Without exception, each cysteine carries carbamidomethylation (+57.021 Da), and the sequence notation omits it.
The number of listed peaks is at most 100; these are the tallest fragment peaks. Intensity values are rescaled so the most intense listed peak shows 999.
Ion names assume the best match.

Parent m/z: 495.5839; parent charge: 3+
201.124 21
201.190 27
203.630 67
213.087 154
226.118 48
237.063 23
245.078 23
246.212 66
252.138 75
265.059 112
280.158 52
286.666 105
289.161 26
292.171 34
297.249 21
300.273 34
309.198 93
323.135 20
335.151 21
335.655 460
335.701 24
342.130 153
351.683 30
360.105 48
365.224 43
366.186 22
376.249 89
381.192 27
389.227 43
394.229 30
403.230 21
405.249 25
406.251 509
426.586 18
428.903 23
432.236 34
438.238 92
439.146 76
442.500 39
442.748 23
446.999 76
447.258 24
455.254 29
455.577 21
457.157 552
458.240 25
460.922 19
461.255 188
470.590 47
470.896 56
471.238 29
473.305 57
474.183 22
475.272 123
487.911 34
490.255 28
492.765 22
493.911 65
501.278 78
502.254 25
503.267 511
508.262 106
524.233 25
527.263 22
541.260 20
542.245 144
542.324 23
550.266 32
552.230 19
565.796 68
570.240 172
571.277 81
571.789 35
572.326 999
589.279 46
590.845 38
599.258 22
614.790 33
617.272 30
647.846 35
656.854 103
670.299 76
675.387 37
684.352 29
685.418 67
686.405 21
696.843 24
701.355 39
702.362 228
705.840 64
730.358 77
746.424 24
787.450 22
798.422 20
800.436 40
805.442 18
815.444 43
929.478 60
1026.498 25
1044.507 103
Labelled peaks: 309.198 is y3 +GAR[Label:13C(6)], 406.251 is y4 +P, 203.630 is y4^2, 670.299 is y6 +PS[Phospho], 335.655 is y6^2, 246.212 is b2 +IK[Label:2H(4)], 702.362 is b6, 351.683 is b6^2, 815.444 is b7 +L, 292.171 is y3-NH3, 389.227 is y4-NH3, 475.272 is y5-H3PO4, 572.326 is y6-H3PO4, 286.666 is y6-H3PO4^2, 800.436 is y8-H3PO4, 929.478 is y9-H3PO4, 1044.507 is y10-H3PO4, 684.352 is b6-H2O, 798.422 is b7-NH3, 787.450 is a7, 213.087 is internal PD, 226.118 is internal PGA, 237.063 is internal PS[Phospho]-CO, 245.078 is internal DE, 265.059 is internal PS[Phospho], 342.130 is internal PDE, 360.105 is internal DED, 457.157 is internal PDED, 570.240 is internal PDEDL
Candidate peptides:
1. IK[Label:2H(4)]PDEDLPS[Phospho]PGAR[Label:13C(6)] - very strong
Modifications: a SILAC label on K2, phosphorylation on S9 and a heavy SILAC label on R13
Chemical formula: C54[13C]6H96[2H]4N17O24P
Calculated mass: 1483.7317 Da
Mass error: -1.2 ppm
Intensity explained: 56%
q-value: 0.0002
Protein: Transcriptional activator GLI3 (GLI3, P10071)
Protein positions: 437-449
Observed mass: 1483.730 Da
Residues the ladder does not order: I1-K2, P3-D6, P8-S9, G11-R13

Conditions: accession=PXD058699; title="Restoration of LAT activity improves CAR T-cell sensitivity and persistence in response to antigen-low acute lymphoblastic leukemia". Organism(s): Homo sapiens. Recorded for this sample: strain: Jurkat (CD22BBz CAR clone) co-incubated with NALM6; material: cells; time: 15 min co-incubation; extract: phosphopeptides (TiO2 and Fe-NTA enrichment); fraction: high pH fraction 5. Proteins were digested with trypsin. Spectra were acquired by HCD fragmentation; the instrument was Q Exactive HF-X.